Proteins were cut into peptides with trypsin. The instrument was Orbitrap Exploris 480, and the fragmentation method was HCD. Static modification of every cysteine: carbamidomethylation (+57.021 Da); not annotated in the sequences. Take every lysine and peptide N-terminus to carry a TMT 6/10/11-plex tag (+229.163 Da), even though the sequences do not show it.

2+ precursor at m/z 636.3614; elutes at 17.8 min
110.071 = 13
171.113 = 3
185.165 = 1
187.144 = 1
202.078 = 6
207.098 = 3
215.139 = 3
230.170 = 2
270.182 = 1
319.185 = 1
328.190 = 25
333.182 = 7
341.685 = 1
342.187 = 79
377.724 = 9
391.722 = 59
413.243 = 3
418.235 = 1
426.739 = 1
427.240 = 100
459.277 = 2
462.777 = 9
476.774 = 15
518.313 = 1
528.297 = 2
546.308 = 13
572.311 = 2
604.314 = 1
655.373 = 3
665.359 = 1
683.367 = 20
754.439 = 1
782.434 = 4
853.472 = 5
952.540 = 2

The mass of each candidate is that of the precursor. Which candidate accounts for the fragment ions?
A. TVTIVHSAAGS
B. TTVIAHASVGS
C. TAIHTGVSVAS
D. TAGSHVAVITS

Choice D, TAGSHVAVITS.

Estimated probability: 0.99
Peak annotations:
- immonium H, 110.071
- internal-VA, 171.113
- internal-IT-CO, 187.144
- y2, 207.098
- internal-IT, 215.139
- whole tag, 230.170
- internal-VAV, 270.182
- b5-H2O^2, 333.182
- b5^2, 342.187
- b6^2, 391.722
- b7-H2O^2, 418.235
- b7^2, 427.240
- b3, 459.277
- b8^2, 476.774
- a4, 518.313
- b4-H2O, 528.297
- b4, 546.308
- a5, 655.373
- b5-H2O, 665.359
- b5, 683.367
- a6, 754.439
- b6, 782.434
- b7, 853.472
- b8, 952.540